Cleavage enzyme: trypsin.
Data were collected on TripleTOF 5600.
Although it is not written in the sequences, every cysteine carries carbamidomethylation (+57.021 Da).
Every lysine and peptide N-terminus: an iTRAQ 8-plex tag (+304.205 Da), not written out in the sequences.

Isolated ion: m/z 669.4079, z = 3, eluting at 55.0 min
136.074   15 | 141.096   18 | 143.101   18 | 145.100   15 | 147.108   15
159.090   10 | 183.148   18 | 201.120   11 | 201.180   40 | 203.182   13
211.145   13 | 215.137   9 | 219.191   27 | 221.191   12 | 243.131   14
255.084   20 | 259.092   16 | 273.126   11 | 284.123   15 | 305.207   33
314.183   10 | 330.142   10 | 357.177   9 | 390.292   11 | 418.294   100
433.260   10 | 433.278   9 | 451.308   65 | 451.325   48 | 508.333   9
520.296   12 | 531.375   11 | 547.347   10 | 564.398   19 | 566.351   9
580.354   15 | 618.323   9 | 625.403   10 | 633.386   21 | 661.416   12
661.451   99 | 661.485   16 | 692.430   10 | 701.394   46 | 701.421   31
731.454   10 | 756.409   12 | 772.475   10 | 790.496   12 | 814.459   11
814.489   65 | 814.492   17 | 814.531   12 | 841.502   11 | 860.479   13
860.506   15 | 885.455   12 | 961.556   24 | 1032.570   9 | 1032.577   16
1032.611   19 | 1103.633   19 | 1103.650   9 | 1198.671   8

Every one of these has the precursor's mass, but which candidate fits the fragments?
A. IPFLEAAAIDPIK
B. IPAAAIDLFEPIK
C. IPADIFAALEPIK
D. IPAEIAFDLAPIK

IPADIFAALEPIK, option C. Tally of matched b and y ions: 4 for A, 5 for B, 9 for C and 4 for D.

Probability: 0.99
Annotated peaks: 451.308 y1 | 564.398 y2 | 661.451 y3 | 790.496 y4 | 418.294 b1 | 701.421 b4 | 814.492 b5 | 961.556 b6 | 1032.611 b7 | 1103.633 b8 | 772.475 y4-H2O | 390.292 a1 | 284.123 internal-PAD